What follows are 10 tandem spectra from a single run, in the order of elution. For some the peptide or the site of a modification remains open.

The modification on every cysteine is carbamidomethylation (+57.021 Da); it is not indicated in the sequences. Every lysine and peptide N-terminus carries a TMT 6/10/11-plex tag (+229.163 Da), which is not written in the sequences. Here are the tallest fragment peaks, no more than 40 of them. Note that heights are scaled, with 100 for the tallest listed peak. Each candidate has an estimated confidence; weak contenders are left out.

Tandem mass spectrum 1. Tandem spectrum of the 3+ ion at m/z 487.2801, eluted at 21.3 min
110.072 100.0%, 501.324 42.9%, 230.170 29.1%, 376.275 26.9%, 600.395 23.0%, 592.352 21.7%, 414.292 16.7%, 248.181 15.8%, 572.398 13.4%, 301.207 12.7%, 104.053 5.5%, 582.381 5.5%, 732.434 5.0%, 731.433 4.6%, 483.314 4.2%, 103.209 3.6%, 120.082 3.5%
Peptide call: ALSVMHSEK - 99%
Labelled peaks:
immonium M 104.053
immonium H 110.072
whole tag 230.170
b1 301.207
y1 376.275
b2 414.292
b3-H2O 483.314
b3 501.324
a4 572.398
b4-H2O 582.381
y3 592.352
b4 600.395
b5 731.433

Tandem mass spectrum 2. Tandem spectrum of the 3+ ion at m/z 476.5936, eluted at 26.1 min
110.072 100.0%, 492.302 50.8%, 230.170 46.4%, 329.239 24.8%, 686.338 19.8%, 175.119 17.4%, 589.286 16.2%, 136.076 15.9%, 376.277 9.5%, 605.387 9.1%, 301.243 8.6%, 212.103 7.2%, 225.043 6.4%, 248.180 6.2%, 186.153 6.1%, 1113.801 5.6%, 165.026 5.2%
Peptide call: VYIHPNWNR - 99%
Labelled peaks:
immonium H 110.072
immonium Y 136.076
y1 175.119
int PN 212.103
whole tag 230.170
a1 301.243
b1 329.239
b2 492.302
y4 589.286
b3 605.387
y5 686.338

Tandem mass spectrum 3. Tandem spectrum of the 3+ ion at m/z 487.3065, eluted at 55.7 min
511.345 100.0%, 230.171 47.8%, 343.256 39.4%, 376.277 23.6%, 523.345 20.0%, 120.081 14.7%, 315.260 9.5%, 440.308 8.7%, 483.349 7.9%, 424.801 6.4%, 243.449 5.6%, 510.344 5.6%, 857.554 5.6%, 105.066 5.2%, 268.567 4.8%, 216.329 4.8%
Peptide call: IPAPISQFK selected as M+1 - 99%
Labelled peaks:
immonium F 120.081
whole tag 230.171
a1 315.260
b1 343.256
y1 376.277
b2 440.308
a3 483.349
b3 511.345
y2 523.345

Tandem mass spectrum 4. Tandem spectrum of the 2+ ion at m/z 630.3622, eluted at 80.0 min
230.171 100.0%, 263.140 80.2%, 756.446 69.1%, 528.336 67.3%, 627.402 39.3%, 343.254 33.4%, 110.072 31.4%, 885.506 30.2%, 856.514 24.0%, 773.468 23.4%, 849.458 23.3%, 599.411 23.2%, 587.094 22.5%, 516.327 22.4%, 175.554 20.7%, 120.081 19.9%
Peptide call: IANVEQIPF - 99%
Labelled peaks:
immonium F 120.081
whole tag 230.171
y2 263.140
b1 343.254
b3 528.336
a4 599.411
b4 627.402
b5 756.446

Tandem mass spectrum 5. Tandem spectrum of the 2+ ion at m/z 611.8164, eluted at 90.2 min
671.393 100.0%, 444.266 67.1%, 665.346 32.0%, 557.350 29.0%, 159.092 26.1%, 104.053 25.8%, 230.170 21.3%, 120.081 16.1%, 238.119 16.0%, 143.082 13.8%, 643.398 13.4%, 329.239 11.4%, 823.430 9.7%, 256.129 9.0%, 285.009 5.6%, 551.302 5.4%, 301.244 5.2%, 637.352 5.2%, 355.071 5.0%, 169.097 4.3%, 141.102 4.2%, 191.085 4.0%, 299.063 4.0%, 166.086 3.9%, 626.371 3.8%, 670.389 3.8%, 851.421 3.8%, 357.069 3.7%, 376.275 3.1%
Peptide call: VDINPASMF - 98%
Labelled peaks:
immonium M 104.053
immonium F 120.081
int PA-CO 141.102
y1 166.086
int PA 169.097
whole tag 230.170
int PAS-H2O 238.119
int PAS 256.129
a1 301.244
b1 329.239
b2 444.266
b3 557.350
a4 643.398
b4 671.393

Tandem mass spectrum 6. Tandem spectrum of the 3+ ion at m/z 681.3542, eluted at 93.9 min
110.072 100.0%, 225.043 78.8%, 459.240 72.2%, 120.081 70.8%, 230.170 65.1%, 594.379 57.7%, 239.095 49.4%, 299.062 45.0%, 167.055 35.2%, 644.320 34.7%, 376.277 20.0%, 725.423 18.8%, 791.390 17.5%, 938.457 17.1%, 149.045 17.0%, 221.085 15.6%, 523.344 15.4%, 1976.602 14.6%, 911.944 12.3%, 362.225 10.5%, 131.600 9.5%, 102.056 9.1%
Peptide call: NN[+0.9840]GAGFFLEHMAFK - 90%; alternatively N[+0.9840]NGAGFFLEHMAFK - 5%
The fragments leave the site open.
Labelled peaks, assuming the first:
immonium E 102.056
immonium H 110.072
immonium F 120.081
whole tag 230.170
y1 376.277
b2 459.240
y2 523.344
y3 594.379
b5 644.320
y4 725.423
b6 791.390
b7 938.457

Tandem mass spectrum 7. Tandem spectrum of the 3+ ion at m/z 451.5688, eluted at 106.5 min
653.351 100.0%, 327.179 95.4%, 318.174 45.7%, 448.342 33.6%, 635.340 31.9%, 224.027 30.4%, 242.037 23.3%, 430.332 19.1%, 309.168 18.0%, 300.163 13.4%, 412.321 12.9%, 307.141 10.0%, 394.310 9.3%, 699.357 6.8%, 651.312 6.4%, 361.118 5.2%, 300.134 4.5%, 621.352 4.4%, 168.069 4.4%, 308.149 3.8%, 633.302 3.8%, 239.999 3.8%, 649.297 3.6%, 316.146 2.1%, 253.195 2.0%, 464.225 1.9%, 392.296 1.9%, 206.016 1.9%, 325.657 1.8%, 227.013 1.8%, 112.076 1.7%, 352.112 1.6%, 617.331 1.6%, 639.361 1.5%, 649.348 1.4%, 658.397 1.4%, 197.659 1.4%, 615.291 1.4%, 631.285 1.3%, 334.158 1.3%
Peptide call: unassigned

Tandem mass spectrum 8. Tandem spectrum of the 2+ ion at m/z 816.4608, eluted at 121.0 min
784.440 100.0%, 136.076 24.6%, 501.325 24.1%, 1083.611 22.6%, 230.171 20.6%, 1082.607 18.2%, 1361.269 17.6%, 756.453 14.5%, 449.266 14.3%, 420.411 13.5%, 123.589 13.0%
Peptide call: LGTPGEIANLAAYL - 60%
Labelled peaks:
immonium Y 136.076
whole tag 230.171
b3 501.325
b6 784.440
b9 1082.607
b9 13C 1083.611

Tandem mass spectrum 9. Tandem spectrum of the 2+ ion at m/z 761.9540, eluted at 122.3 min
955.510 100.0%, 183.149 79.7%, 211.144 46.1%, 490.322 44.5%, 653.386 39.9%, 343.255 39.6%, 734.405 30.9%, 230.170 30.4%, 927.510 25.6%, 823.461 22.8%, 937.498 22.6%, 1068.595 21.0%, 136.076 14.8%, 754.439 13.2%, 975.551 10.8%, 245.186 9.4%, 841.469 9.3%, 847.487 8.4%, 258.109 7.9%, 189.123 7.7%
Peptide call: LFYTSNIPIIL - 99%
Labelled peaks:
immonium Y 136.076
int IP-CO 183.149
int IP 211.144
whole tag 230.170
y2 245.186
b1 343.255
b2 490.322
b3 653.386
b4 754.439
b5-H2O 823.461
b5 841.469
a6 927.510
b6-H2O 937.498
b6 955.510
b7 1068.595

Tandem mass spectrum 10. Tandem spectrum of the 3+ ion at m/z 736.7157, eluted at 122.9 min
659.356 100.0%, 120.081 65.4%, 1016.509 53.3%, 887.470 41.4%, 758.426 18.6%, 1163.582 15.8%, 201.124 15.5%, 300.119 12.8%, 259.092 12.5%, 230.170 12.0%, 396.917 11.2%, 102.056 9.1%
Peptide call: SINDVEEFIATDTAIDIL - 90%
Labelled peaks:
immonium E 102.056
immonium F 120.081
whole tag 230.170
int EE 259.092
b4 659.356
b5 758.426
b6 887.470
b7 1016.509
b8 1163.582

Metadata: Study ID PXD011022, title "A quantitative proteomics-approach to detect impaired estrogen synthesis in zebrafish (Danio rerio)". The sample was prepared from Danio rerio. The sample: material: liver; time: 21 days exposure. The proteins were cleaved with trypsin. MS/MS acquired on Q Exactive.